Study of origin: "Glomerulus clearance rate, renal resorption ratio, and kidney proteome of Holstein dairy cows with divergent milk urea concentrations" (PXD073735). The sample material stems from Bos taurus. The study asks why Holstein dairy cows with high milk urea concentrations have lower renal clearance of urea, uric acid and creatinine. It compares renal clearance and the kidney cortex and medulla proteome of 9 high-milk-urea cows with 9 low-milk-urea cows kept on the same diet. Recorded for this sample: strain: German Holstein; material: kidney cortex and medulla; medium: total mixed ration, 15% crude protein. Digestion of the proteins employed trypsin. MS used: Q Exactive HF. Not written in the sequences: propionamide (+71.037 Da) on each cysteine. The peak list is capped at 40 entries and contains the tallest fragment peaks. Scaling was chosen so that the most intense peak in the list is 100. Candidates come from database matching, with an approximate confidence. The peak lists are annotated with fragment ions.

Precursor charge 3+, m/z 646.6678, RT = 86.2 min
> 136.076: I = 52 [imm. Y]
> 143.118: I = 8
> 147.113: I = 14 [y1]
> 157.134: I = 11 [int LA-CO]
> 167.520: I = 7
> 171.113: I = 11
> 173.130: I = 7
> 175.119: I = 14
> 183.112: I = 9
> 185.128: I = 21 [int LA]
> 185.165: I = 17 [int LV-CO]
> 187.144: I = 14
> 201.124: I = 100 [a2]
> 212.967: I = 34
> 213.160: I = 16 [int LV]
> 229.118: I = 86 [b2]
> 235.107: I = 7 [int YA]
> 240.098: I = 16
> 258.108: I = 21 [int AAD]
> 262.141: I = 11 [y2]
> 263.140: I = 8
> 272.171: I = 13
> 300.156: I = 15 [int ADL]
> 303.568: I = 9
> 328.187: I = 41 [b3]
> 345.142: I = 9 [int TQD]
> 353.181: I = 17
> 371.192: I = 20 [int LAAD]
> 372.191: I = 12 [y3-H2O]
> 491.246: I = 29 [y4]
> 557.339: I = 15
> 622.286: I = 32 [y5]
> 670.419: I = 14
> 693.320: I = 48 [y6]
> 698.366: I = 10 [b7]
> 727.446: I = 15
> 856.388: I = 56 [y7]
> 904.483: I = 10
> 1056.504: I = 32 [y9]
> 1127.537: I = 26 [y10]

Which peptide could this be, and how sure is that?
{"DLVLAADLASLYAMTQDK": "very strong, 99%"}

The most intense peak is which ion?
m/z 201.124, ion a2, the first 2 residues (DL), charge 1+, minus CO.